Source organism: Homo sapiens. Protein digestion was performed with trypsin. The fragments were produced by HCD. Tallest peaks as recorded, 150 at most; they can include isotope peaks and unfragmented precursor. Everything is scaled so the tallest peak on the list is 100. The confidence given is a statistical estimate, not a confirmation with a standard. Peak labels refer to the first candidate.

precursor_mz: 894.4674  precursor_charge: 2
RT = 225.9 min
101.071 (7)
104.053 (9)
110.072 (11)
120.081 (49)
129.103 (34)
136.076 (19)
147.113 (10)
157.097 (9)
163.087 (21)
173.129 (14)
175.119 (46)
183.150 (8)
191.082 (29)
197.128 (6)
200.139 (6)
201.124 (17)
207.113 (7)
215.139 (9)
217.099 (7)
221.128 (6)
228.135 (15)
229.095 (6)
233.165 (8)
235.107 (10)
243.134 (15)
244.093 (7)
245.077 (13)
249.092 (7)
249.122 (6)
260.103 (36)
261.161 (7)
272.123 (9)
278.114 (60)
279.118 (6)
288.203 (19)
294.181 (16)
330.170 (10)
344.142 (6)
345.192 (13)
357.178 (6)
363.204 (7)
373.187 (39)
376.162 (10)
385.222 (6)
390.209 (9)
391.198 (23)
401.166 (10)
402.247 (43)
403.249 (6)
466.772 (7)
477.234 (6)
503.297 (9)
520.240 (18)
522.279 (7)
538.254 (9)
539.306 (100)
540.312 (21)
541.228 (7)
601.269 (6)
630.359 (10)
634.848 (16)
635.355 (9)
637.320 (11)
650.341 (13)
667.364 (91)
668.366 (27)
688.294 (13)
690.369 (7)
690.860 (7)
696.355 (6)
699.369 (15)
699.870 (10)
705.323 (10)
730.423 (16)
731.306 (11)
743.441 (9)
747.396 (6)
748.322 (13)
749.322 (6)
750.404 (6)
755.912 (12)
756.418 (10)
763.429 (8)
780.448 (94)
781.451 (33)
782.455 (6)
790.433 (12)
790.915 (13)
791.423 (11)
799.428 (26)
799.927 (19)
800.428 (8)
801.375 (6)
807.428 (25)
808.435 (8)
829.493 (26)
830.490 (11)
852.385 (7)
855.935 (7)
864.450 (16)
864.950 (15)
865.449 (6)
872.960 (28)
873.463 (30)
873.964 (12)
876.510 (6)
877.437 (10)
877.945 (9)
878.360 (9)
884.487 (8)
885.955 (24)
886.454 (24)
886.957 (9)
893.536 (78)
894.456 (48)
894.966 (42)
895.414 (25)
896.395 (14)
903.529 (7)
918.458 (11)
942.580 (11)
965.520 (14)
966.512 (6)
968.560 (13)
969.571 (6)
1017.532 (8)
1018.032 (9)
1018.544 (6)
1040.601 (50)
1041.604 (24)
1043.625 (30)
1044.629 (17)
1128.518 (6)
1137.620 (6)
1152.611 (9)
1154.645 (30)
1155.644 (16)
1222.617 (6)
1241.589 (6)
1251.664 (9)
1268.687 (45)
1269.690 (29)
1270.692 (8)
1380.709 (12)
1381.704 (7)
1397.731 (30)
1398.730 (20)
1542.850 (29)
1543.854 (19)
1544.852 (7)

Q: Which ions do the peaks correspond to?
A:
| m/z | ion |
|---|---|
| 175.119 | y_1 |
| 288.203 | y_2 |
| 402.247 | y_3 |
| 539.306 | y_4 |
| 667.364 | y_5 |
| 780.448 | y_6 |
| 1040.601 | y_8 |
| 1154.645 | y_9 |
| 1268.687 | y_10 |
| 634.848 | y_10++ |
| 1397.731 | y_11 |
| 699.369 | y_11++ |
| 755.912 | y_12++ |
| 799.428 | y_13++ |
| 191.082 | b_1 |
| 278.114 | b_2 |
| 391.198 | b_3 |
| 520.240 | b_4 |
| 748.322 | b_6 |
| 385.222 | y_3-NH3 |
| 522.279 | y_4-NH3 |
| 650.341 | y_5-NH3 |
| 763.429 | y_6-NH3 |
| 876.510 | y_7-NH3 |
| 1137.620 | y_9-NH3 |
| 1251.664 | y_10-NH3 |
| 1380.709 | y_11-NH3 |
| 690.369 | y_11-H2O++ |
| 690.860 | y_11-NH3++ |
| 747.396 | y_12-NH3++ |
| 790.915 | y_13-NH3++ |
| 260.103 | b_2-H2O |
| 373.187 | b_3-H2O |
| 731.306 | b_6-NH3 |
| 163.087 | a_1 |
| 363.204 | a_3 |
| 885.955 | precursor-NH3++ |
| 173.129 | internal SL-CO |
| 200.139 | internal NI-CO |
| 201.124 | internal SL |
| 215.139 | internal LE-CO |
| 228.135 | internal NI |
| 229.095 | internal NN |
| 233.165 | internal FL-CO |
| 243.134 | internal LE |
| 244.093 | internal EN |
| 261.161 | internal FL |
| 357.178 | internal LEN |
| 376.162 | internal NNF |
| 101.071 | Q immonium |
| 110.072 | H immonium |
| 120.081 | F immonium |
| 279.118 | b_2 iso1 |
| 403.249 | y_3 iso1 |
| 540.312 | y_4 iso1 |
| 635.355 | y_10++ iso1 |
| 668.366 | y_5 iso1 |
| 699.870 | y_11++ iso1 |
| 749.322 | b_6 iso1 |
| 756.418 | y_12++ iso1 |
| 781.451 | y_6 iso1 |
| 782.455 | y_6 iso2 |
| 791.423 | y_13-NH3++ iso1 |
| 799.927 | y_13++ iso1 |
| 800.428 | y_13++ iso2 |
| 886.454 | precursor-NH3++ iso1 |
| 886.957 | precursor-NH3++ iso2 |
| 1041.604 | y_8 iso1 |
| 1155.644 | y_9 iso1 |
| 1269.690 | y_10 iso1 |
| 1270.692 | y_10 iso2 |
| 1381.704 | y_11-NH3 iso1 |
| 1398.730 | y_11 iso1 |

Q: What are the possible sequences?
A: [Carbamyl]-FSLENNFLLQHNIR
Certainty: 99%
Next best: -

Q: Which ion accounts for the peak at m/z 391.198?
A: m/z 391.198 is due to b_3, that is, the first 3 residues (FSL), charge 1+.

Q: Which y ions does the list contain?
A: y1, y2, y3, y4, y5, y6, y8, y9, y10, y11, y12 and y13.